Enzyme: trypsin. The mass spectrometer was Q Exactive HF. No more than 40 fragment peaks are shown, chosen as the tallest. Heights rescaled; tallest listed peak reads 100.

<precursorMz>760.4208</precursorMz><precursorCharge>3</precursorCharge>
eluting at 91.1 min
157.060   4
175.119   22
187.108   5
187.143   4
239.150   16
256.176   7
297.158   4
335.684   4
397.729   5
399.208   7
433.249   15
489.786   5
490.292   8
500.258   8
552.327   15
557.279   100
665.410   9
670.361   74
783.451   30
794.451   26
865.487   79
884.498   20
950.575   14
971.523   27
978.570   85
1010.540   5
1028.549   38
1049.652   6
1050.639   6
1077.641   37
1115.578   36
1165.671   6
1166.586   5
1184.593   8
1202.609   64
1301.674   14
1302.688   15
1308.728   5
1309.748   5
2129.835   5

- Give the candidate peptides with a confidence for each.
  VRPAQLEALVSSGSTILGTSHR [confident]

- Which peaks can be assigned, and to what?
  175.12 y1; 187.11 internal VS; 239.15 b2-NH3; 256.18 b2; 335.68 y6²⁺; 397.73 b7²⁺; 399.21 y3; 433.25 b8²⁺; 489.79 b9²⁺; 500.26 y4; 552.33 b5; 557.28 y5; 665.41 b6; 670.36 y6; 783.45 y7; 794.45 b7; 865.49 b8; 884.50 y8; 950.58 a9; 971.52 y9; 978.57 b9; 1010.54 y10-H2O; 1028.55 y10; 1077.64 b10; 1115.58 y11; 1184.59 y12-H2O; 1202.61 y12; 1301.67 y13; 1302.69 y13+i; 1308.73 b13

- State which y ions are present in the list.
  y1, y3, y4, y5, y6, y7, y8, y9, y10, y11, y12 and y13.